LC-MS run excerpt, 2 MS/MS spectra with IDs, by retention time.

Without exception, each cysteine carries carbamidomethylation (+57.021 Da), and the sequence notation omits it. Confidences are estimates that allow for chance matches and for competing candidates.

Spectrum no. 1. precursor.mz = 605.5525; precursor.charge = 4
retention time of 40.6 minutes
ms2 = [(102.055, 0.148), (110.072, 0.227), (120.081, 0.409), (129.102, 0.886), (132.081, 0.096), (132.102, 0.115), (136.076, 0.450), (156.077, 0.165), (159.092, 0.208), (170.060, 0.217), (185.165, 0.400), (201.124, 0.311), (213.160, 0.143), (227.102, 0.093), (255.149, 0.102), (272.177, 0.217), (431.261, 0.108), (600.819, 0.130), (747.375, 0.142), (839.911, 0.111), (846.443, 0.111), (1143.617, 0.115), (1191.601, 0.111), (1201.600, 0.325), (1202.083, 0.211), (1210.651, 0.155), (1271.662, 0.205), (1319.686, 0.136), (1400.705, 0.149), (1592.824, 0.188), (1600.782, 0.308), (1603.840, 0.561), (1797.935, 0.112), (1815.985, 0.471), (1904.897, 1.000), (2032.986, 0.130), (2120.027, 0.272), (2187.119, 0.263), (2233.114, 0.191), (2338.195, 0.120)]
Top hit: WISKPEYDEAGPSIVHRKCF
Confidence: 99%
Calculated monoisotopic mass: 2418.1791 Da
Bonds covered: 11 of 19
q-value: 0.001
From protein: Actin, gamma-enteric smooth muscle (Actg2, P63268)
Location: 357-376
Order not fixed by the main ion series: P5-E6, Y7-D8, P12-I14, H16-F20
Identified fragments: 747.375 y5 | 846.443 y6 | 1143.617 y9 | 600.819 y10^2 | 1271.662 y11 | 1400.705 y12 | 839.911 y14^2 | 1904.897 y16 | 2032.986 y17 | 2120.027 y18 | 2233.114 y19 | 272.177 a2 | 185.165 internal IV-CO | 201.124 internal IS | 213.160 internal IV | 227.102 internal PE | 102.055 E immonium | 110.072 H immonium | 120.081 F immonium | 136.076 Y immonium | 159.092 W immonium

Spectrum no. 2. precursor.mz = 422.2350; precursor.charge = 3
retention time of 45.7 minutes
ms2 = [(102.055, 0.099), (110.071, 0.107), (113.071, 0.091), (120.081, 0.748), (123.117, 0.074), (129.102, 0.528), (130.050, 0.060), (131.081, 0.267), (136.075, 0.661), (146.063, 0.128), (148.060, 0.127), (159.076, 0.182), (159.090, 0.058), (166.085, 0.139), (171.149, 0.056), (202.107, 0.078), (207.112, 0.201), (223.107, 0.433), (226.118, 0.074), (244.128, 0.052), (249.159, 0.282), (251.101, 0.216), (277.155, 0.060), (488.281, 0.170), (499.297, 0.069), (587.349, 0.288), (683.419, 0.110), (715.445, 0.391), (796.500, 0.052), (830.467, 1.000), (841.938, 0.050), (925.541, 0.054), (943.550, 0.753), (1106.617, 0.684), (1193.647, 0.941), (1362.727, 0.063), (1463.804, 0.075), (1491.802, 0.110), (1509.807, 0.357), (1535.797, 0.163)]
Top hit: ASYLDKVRALE
Confidence: 99%
Calculated monoisotopic mass: 1263.6823 Da
Bonds covered: 8 of 10
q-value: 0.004
Order not fixed by the main ion series: R8-L10
Identified fragments: 148.060 y1 | 488.281 y4 | 587.349 y5 | 715.445 y6 | 830.467 y7 | 943.550 y8 | 1106.617 y9 | 1193.647 y10 | 159.076 b2 | 130.050 y1-H2O | 925.541 y8-H2O | 131.081 a2 | 223.107 internal SY-CO | 244.128 internal DK | 249.159 internal YL-CO | 251.101 internal SY | 277.155 internal YL | 499.297 internal DKVR | 102.055 E immonium | 136.075 Y immonium

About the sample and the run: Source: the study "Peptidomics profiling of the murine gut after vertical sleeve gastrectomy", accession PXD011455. Organism(s): Mus musculus. Was there a digestion step? No, the peptides were measured without protease treatment. The peptides were measured on Q Exactive.